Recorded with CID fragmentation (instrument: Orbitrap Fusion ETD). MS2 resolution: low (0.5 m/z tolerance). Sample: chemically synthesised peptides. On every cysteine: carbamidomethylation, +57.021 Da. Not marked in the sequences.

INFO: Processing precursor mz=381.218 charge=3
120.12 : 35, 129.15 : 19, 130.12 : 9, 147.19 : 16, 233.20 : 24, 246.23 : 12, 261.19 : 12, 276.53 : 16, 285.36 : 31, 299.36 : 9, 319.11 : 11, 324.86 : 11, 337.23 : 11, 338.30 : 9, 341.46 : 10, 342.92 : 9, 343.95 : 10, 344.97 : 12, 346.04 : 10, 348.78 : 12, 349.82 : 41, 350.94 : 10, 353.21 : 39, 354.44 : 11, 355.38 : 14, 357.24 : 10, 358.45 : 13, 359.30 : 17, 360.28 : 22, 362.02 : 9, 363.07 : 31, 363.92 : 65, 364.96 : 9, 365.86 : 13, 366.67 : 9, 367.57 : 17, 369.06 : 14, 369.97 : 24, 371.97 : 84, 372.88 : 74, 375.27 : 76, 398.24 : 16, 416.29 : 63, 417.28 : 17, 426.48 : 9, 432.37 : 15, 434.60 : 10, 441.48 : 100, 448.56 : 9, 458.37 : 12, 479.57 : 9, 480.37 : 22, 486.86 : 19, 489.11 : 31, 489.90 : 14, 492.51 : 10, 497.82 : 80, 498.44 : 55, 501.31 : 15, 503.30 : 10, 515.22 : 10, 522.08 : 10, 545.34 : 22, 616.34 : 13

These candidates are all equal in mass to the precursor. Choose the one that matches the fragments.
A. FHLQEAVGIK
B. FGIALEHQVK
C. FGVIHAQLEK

Choice A (FHLQEAVGIK).

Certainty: almost certain
Peak identities: y1 147.19; y4 416.29; y6 616.34; y9 2+ 497.82; b2 285.36; b3 398.24; b6 2+ 363.92; precursor-H2O 3+ 375.27; imm(F) 120.12; y4 isotope 417.28